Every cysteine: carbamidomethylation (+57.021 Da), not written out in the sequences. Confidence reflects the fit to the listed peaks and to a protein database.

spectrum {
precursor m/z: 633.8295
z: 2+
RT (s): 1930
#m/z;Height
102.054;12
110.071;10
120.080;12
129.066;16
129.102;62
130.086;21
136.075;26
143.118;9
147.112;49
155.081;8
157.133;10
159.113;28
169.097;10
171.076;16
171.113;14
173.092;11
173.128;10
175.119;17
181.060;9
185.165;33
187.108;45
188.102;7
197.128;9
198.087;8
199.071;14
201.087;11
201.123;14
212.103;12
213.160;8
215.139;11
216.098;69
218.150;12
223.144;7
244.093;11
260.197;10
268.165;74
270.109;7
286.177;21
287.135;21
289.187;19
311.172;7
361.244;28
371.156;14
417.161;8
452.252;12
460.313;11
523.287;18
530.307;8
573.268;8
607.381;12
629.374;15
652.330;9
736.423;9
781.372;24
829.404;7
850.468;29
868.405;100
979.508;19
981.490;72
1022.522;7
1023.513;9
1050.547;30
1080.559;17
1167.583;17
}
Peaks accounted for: 102.05 = E immonium, 129.10 = y1-H2O, 130.09 = y1-NH3, 136.08 = Y immonium, 147.11 = y1, 159.11 = a2, 169.10 = b2-H2O, 173.09 = int. EA-CO, 185.17 = int. VL-CO, 187.11 = b2, 201.09 = int. EA, 201.12 = y2-NH3, 213.16 = int. VL, 218.15 = y2, 268.17 = b3-H2O, 286.18 = b3, 289.19 = y3, 417.16 = int. SEEA, 452.25 = y4, 523.29 = y5, 652.33 = y6, 781.37 = y7, 868.41 = y8, 981.49 = y9, 1080.56 = y10, 1167.58 = y11
Assignment: VSVLSEEAYAAK (99%)
Mods: none | Molecular formula: C56H91N13O20 | Theoretical neutral mass: 1265.6503 Da | Share of listed intensity explained: 58% | Bonds covered: 11 of 11 | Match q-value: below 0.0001 | Organism: Prevotella intermedia
Further peaks fit a co-eluting peptide: TNAENEFVTIK (2+, m/z 633.32): 216.10 = b2, 260.20 = y2, 287.14 = b3, 361.24 = y3, 460.31 = y4, 607.38 = y5, 736.42 = y6, 850.47 = y7, 979.51 = y8, 1050.55 = y9

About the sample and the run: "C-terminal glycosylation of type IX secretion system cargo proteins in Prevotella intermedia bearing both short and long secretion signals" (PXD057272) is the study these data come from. Organism: Prevotella intermedia ATCC 25611 = DSM 20706. Proteolytic enzyme: trypsin. Data acquired on Orbitrap Fusion Lumos.